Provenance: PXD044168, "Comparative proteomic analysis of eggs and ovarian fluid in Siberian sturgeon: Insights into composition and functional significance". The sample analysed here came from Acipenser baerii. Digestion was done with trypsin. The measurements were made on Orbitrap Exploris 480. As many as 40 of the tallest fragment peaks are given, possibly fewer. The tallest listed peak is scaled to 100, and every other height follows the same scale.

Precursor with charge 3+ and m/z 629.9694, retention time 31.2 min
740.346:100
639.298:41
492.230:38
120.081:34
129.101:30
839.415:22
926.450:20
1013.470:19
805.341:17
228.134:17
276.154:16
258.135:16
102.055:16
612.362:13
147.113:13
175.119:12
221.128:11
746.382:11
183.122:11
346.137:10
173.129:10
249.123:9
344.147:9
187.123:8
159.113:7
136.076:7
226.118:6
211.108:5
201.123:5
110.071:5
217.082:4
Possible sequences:
#1 LNNKFEESSVTFSEEK - 99%
Matched intensity: 78% | Cleavages seen: 10 of 15 | Observed mass: 1886.886 Da | Order not fixed by the main ion series: L1-N2, N3-E6, S13-E14
Annotation:
102.055,Imm-E
120.081,Imm-F
129.101,y1-H2O
147.113,y1
173.129,internal VT-CO
201.123,internal VT
211.108,b2-NH3
217.082,internal ES
221.128,internal TF-CO
228.134,b2
249.123,internal TF
276.154,y2
492.230,y4
639.298,y5
740.346,y6
746.382,b6
839.415,y7
926.450,y8
1013.470,y9